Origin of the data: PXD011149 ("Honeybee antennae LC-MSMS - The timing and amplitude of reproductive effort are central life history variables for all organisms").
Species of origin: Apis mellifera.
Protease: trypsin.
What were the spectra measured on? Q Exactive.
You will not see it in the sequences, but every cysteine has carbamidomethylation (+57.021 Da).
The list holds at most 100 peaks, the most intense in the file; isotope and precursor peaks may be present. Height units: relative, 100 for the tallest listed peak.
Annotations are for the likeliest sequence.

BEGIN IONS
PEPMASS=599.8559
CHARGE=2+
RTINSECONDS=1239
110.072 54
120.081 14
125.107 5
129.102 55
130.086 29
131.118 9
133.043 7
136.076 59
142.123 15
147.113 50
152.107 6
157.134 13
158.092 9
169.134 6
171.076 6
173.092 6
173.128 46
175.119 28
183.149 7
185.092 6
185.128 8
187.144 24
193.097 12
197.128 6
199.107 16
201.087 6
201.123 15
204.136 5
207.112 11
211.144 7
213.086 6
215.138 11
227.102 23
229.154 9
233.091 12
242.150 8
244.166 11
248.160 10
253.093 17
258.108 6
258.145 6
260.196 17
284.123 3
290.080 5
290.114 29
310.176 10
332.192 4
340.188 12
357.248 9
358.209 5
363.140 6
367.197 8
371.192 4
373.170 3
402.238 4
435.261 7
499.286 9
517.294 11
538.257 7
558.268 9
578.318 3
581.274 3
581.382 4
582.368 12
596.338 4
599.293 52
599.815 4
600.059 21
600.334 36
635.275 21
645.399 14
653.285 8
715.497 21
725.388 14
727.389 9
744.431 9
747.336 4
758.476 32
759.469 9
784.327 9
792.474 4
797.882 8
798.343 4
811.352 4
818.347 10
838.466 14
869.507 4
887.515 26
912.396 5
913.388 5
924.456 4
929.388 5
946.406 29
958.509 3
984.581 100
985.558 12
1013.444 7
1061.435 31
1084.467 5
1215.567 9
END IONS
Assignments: y1 147.113; y2 260.196; y4 517.294; y5 645.399; y6 758.476; y7 887.515; y8 984.581; b2 215.138; y1-18 129.102; y1-17 130.086; y4-18 499.286; y7-18 869.507; y7-18^2 435.261; b2-18 197.128; a2 187.144; internal PEL 340.188; internal QEL 371.192; internal PELKQ 596.338
Call: LTPELKQELK - 0.99
Chemical formula: C54H95N13O17
Theoretical neutral mass: 1197.6969 Da
Precursor error: +0.3 ppm
Intensity explained: 29%
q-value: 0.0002
Protein match: Fructose-bisphosphate aldolase (LOC550785, A0A7M7R9E8)
Observed mass: 1197.697 Da
Residues whose order the peaks leave open: L1-T2, Q7-E8